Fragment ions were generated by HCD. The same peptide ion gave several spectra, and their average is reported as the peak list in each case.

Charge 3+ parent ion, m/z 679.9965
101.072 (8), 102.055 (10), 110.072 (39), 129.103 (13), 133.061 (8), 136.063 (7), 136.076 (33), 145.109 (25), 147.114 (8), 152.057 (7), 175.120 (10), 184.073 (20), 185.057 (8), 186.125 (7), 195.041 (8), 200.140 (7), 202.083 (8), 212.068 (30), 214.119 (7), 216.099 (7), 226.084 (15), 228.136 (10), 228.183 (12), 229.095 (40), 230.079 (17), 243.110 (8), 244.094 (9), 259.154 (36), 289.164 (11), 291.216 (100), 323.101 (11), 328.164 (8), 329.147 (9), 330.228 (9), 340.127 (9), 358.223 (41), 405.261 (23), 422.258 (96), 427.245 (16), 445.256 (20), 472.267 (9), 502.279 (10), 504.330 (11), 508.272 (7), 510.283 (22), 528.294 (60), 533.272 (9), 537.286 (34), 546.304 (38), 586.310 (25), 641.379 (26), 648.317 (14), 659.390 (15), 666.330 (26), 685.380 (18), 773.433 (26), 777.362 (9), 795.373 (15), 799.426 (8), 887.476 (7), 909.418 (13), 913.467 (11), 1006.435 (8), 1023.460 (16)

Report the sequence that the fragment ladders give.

The precursor ion at m/z 679.9965 carries charge 3+, so its neutral mass is 2036.968 Da.

y ions: C-terminus first, starting mass water plus a proton (19.018):
y1 291.216: +272.198 = K(+144.10)
y2 422.258: +131.042 = M
y3 537.286: +115.028 = D
y4 666.330: +129.044 = E
y5 795.373: +129.043 = E
y6 909.418: +114.045 = N
y7 1023.460: +114.042 = N
Spacing between the final y ion and MH+: 1014.51 = an unread stretch

b fragments, read from the N-terminus, starting with one proton (1.007):
b1 259.154: +258.147 = N with the terminal +144.10
b2 358.223: +99.069 = V
b3 445.256: +87.033 = S
b4 546.304: +101.048 = T
b5 659.390: +113.086 = L/I
b6 773.433: +114.043 = N
b7 887.476: +114.043 = N

Between the cleavages of b 887.476 and y 1023.460, by the precursor mass: 128.05 = Q

Result: (+144.10)-NVSTINNQNNEEDMK(+144.10), 2036.968 Da (calculated). Caveat: nothing in these steps tells L from I.

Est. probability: 0.99
Identified fragments: {"y1": 291.216, "y2": 422.258, "y3": 537.286, "y4": 666.330, "y5": 795.373, "y6": 909.418, "y7": 1023.460, "b1": 259.154, "b2": 358.223, "b3": 445.256, "b4": 546.304, "b5": 659.390, "b6": 773.433, "b7": 887.476, "y4-H2O": 648.317, "y5-H2O": 777.362, "y7-NH3": 1006.435, "b3-H2O": 427.245, "b4-H2O": 528.294, "b5-H2O": 641.379, "a2": 330.228, "internal IN-CO": 200.140, "internal NE-CO": 216.099, "internal NE-H2O": 226.084, "internal IN": 228.136, "internal NN": 229.095, "internal NQ": 243.110, "internal NE": 244.094, "imm. Q": 101.072, "imm. E": 102.055, "tag ion": 145.109}